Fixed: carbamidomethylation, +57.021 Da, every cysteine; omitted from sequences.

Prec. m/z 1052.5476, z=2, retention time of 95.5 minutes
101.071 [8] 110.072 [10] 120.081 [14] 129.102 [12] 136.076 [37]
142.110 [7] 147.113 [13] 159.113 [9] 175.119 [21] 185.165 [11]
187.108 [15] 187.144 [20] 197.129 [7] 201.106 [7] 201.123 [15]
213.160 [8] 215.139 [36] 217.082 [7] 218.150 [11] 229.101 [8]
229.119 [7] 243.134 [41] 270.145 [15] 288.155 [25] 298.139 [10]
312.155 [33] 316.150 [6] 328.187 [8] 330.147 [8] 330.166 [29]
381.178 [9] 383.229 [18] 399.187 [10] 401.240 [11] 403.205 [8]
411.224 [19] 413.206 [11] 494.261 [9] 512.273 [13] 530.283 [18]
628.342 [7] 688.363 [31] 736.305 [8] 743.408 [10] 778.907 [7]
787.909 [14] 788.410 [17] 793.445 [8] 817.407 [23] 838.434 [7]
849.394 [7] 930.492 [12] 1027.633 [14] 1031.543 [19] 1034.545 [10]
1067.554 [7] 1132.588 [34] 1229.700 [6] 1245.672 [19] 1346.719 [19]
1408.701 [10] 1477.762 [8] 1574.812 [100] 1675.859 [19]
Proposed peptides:
1) LESVTPMTLTTLEGGNLEAK | 99%
Molecular formula: C90H154N22O33S | Mass error: +1.8 ppm | Matched intensity: 68% | Bond coverage: 14 of 19 | From protein: Lipocalin-1 (LCN1, P31025) | Protein positions: 51-70
Peak identities:
101.071 [8](unknown) 110.072 [10](unknown) 120.081 [14](unknown) 129.102 [12](y1-H2O+) 136.076 [37](unknown)
142.110 [7](unknown) 147.113 [13](y1+) 159.113 [9](internal-SV-CO) 175.119 [21](unknown) 185.165 [11](unknown)
187.108 [15](internal-SV) 187.144 [20](unknown) 197.129 [7](unknown) 201.106 [7](internal-PM-CO) 201.123 [15](y2-NH3+)
213.160 [8](unknown) 215.139 [36](a2+) 217.082 [7](internal-ES) 218.150 [11](y2+) 229.101 [8](internal-PM)
229.119 [7](unknown) 243.134 [41](b2+) 270.145 [15](internal-SVT-H2O) 288.155 [25](internal-SVT) 298.139 [10](internal-ESV-H2O)
312.155 [33](b3-H2O+) 316.150 [6](internal-ESV) 328.187 [8](unknown) 330.147 [8](internal-TPM) 330.166 [29](b3+)
381.178 [9](unknown) 383.229 [18](unknown) 399.187 [10](unknown) 401.240 [11](unknown) 403.205 [8](unknown)
411.224 [19](b4-H2O+) 413.206 [11](unknown) 494.261 [9](unknown) 512.273 [13](b5-H2O+) 530.283 [18](b5+)
628.342 [7](unknown) 688.363 [31](y7+) 736.305 [8](unknown) 743.408 [10](unknown) 778.907 [7](y15-H2O++)
787.909 [14](y15++) 788.410 [17](y15++ isotope) 793.445 [8](unknown) 817.407 [23](y8+) 838.434 [7](y16++)
849.394 [7](unknown) 930.492 [12](y9+) 1027.633 [14](unknown) 1031.543 [19](y10+) 1034.545 [10](unknown)
1067.554 [7](unknown) 1132.588 [34](y11+) 1229.700 [6](unknown) 1245.672 [19](y12+) 1346.719 [19](y13+)
1408.701 [10](unknown) 1477.762 [8](y14+) 1574.812 [100](y15+) 1675.859 [19](y16+)

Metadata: The sample analysed here came from Homo sapiens. Conditions of this sample: material: saliva; clinical group: healthy; fraction: 8. The experiment used HCD for fragmentation.